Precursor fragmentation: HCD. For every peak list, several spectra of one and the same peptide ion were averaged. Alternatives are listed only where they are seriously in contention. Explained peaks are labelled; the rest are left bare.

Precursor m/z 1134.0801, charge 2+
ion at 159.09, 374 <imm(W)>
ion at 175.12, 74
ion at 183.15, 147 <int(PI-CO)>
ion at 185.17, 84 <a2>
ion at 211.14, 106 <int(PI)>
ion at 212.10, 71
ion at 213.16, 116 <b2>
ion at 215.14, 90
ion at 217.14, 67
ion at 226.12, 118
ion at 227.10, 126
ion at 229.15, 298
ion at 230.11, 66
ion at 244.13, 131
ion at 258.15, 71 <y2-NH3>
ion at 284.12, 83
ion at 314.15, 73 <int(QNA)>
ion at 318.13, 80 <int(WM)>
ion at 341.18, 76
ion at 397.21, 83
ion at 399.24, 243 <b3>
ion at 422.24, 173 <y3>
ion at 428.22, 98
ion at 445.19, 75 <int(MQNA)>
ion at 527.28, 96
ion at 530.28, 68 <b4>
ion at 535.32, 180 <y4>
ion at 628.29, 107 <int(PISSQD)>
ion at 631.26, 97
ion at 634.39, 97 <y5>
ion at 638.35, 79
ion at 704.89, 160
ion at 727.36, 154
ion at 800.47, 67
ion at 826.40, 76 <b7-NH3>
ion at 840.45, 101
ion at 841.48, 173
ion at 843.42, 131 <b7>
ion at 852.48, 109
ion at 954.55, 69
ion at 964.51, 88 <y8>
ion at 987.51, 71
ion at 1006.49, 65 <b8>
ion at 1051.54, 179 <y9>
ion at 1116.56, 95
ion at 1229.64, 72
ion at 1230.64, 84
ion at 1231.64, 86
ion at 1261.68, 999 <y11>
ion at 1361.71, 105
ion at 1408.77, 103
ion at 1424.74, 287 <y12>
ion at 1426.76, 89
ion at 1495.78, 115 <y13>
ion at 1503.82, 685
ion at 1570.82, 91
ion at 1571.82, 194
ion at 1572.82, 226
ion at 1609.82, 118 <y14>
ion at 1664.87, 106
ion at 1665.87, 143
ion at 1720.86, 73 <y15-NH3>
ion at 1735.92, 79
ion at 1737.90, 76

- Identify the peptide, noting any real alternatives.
  IVWMQNAYPISSQDVLFQK (high)

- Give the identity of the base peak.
  Peak at m/z 1261.68, assigned y11: the last 11 residues (PISSQDVLFQK), charge 1+.

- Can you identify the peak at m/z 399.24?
  m/z 399.24, ion b3, the first 3 residues (IVW), charge 1+.